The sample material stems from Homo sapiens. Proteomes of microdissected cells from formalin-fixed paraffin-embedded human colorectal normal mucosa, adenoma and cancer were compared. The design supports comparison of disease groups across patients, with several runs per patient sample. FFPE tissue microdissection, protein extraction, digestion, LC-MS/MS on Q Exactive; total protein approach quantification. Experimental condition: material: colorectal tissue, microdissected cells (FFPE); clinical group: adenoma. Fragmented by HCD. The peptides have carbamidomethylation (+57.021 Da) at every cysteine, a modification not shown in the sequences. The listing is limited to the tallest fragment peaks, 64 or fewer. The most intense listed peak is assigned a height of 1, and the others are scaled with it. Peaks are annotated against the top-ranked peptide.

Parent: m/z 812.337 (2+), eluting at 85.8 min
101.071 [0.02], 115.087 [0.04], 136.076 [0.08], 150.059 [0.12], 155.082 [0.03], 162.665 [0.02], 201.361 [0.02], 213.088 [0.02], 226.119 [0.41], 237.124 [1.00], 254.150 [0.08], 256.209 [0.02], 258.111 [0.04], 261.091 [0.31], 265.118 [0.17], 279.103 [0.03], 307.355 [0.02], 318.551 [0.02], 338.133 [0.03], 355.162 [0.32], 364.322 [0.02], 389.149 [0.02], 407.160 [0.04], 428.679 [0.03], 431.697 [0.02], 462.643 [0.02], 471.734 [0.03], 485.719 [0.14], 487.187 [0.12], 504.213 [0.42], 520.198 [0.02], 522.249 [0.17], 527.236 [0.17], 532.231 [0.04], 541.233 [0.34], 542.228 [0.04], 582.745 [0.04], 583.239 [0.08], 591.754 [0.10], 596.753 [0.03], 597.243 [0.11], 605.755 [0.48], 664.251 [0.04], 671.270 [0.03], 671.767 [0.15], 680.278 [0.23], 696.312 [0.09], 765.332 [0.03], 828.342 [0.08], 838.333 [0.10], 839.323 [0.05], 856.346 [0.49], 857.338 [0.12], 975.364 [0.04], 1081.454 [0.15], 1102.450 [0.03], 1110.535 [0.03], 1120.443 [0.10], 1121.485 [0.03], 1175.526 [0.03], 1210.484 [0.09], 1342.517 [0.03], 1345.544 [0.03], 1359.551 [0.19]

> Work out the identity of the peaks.
- 150.059: y1 +M
- 279.103: y2 +E
- 407.160: y3 +Q
- 504.213: y4 +P
- 975.364: y8
- 1359.551: y12
- 680.278: y12^2
- 265.118: b2 +TY
- 261.091: y2-H2O
- 389.149: y3-H2O
- 487.187: y4-NH3
- 1342.517: y12-NH3
- 671.270: y12-H2O^2
- 671.767: y12-NH3^2
- 1102.450: b10-H2O
- 237.124: a2
- 155.082: int PG
- 226.119: int PQ
- 254.150: int PGV
- 258.111: int QE
- 355.162: int PQE
- 522.249: int PGVMH
- 101.071: imm. Q
- 136.076: imm. Y

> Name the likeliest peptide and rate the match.
#1 TYPGVMHSSCPQEM: confident, 99%

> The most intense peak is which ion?
m/z 237.124: a2, the first 2 residues (TY), charge 1+, minus CO.

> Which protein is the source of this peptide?
Acyl-protein thioesterase 2 (LYPLA2, O95372), residues 204 to 217.